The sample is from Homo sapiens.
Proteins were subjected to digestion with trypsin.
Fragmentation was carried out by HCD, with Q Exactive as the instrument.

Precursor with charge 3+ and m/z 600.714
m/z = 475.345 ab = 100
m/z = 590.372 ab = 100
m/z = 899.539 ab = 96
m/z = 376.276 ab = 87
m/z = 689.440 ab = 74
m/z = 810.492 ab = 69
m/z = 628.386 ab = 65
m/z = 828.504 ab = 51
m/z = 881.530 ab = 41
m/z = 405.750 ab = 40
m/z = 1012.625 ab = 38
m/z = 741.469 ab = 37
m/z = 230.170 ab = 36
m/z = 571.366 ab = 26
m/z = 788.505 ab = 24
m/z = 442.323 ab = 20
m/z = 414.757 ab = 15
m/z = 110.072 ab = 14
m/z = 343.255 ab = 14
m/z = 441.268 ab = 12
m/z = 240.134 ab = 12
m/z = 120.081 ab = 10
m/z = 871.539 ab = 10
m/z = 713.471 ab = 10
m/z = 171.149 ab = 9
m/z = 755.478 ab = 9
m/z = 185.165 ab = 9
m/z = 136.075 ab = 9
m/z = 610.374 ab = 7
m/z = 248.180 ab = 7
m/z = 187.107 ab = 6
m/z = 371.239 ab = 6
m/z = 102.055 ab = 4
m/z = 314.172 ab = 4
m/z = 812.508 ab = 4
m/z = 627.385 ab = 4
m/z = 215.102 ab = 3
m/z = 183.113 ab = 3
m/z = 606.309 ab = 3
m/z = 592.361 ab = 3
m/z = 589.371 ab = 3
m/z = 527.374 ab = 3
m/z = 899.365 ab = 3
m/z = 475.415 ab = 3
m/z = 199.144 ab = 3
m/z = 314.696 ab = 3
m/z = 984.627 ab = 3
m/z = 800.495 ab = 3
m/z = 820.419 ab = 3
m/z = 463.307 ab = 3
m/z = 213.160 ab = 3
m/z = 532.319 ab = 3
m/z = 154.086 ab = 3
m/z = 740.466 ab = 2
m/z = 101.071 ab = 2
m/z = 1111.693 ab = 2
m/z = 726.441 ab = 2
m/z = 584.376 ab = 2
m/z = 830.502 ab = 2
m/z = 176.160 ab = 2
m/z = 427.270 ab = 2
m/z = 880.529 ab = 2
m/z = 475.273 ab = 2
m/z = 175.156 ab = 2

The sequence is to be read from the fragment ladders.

With a charge of 3+, the precursor at m/z 600.714 amounts to 1799.120 Da as a neutral molecule.

Stepping through the y ions from the C-terminus, beginning from water plus a proton (19.018):
y1 376.276: +357.258 = K(+229.16)
y2 475.345: +99.069 = V
y3 590.372: +115.027 = D
y4 689.440: +99.068 = V
y5 788.505: +99.065 = V
End of the y ladder to MH+: 1011.62 = an unread stretch

b series read N-terminus first; origin at a proton (1.007):
b1 343.255: +342.248 = L/I with the terminal +229.16
b2 442.323: +99.068 = V
b3 571.366: +129.043 = E
b4 628.386: +57.020 = G
b5 741.469: +113.083 = L/I
b6 828.504: +87.035 = S
b7 899.539: +71.035 = A
b8 1012.625: +113.086 = L/I
b9 1111.693: +99.068 = V

The sequence assigned to this spectrum is (tmt)-LVEGLSALVVDVK(tmt), and its computed mass is 1799.117 Da. The masses do not tell L from I, so that choice is not read from the ladders.

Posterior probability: 99%
Assigned peaks: 102.055 -> immonium E | 171.149 -> int VV-CO | 185.165 -> int LV-CO | 187.107 -> int VD-CO | 199.144 -> int VV | 213.160 -> int LV | 215.102 -> int VD | 230.170 -> whole tag | 314.172 -> int VVD | 343.255 -> b1 | 376.276 -> y1 | 442.323 -> b2 | 475.345 -> y2 | 571.366 -> b3 | 590.372 -> y3 | 610.374 -> b4-H2O | 628.386 -> b4 | 689.440 -> y4 | 741.469 -> b5 | 788.505 -> y5 | 810.492 -> b6-H2O | 828.504 -> b6 | 881.530 -> b7-H2O | 899.539 -> b7 | 984.627 -> a8 | 1012.625 -> b8 | 1111.693 -> b9